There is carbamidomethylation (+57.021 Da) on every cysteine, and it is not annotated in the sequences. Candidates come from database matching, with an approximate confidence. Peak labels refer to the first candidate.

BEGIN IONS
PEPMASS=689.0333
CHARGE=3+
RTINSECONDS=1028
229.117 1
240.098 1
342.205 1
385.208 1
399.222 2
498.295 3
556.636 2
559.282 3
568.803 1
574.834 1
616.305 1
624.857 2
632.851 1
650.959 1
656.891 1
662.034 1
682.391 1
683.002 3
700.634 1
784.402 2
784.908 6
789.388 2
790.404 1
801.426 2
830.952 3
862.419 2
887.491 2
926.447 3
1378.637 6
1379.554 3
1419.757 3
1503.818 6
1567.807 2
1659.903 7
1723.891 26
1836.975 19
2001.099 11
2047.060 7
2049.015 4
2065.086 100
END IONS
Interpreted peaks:
b2+	229.117
b3+	342.205
b4+	399.222
b5+	498.295
y5+	559.282
y10++	568.803
y11++	632.851
y14++	784.402
y7+	789.388
b8+	801.426
y8+	926.447
y14+	1567.807
y16-CH4SO+	1659.903
y16+	1723.891
y17+	1836.975
precursor+	2065.086
ID: DLIGVM[Oxidation]GVKPIHVMSPAER
Estimated probability: 99%
Next best: none found
Modifications: oxidation on M6
Monoisotopic mass: 2064.0860 Da
Bonds covered: 9 of 18
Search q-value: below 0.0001
Neutral mass: 2064.078 Da
Residues the ladder does not order: D1-L2, M6-V8, P10-I11, V13-M14, S15-R19

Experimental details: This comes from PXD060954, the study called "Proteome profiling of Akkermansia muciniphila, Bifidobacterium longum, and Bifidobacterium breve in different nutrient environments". Taxonomy: Akkermansia muciniphila ATCC BAA-835. Sample details: strain: ATCC BAA-835; treatment: monoculture; medium: BHI base medium; material: cell pellet; time: 24 h. Proteins were cut into peptides with trypsin. For these measurements the instrument was timsTOF Pro.